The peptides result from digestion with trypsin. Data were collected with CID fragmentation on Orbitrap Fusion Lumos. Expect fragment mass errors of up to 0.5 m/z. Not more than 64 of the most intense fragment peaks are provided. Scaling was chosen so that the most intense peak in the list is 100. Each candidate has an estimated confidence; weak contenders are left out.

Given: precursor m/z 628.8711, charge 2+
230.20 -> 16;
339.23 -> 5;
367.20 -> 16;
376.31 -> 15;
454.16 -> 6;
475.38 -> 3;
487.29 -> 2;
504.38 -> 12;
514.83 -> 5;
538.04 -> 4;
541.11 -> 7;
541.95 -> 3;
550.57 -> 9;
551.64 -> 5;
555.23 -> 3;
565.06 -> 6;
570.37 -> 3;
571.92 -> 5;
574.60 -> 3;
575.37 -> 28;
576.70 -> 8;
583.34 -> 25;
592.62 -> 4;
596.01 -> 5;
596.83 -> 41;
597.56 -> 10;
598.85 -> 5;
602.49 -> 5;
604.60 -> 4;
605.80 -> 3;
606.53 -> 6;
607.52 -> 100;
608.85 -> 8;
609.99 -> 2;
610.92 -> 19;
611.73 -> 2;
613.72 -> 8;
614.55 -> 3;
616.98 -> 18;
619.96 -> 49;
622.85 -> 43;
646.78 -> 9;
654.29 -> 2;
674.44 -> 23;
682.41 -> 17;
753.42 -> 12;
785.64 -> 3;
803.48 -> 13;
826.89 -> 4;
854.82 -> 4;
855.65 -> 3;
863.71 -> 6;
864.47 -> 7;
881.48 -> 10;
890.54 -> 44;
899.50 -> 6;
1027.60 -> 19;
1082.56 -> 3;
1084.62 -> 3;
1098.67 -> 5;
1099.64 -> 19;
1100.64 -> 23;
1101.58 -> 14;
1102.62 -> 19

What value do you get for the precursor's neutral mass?
(m/z − 1.00728) × 2 = 1255.728 Da.

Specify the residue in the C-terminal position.
Lysine (K)

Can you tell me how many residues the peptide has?
Residue count: 7.

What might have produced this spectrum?
[+229.1629]-HSEVAQK[+229.1629] (prob. 0.99)

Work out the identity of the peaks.
a1 339.23 | b1 367.20 | y1 376.31 | b2 454.16 | y2-17 487.29 | y2 504.38 | a3 555.23 | y3 575.37 | b3 583.34 | precursor-18^2+ 619.96 | y4 674.44 | b4 682.41 | b5 753.42 | y5 803.48 | b6-17 864.47 | b6 881.48 | y6 890.54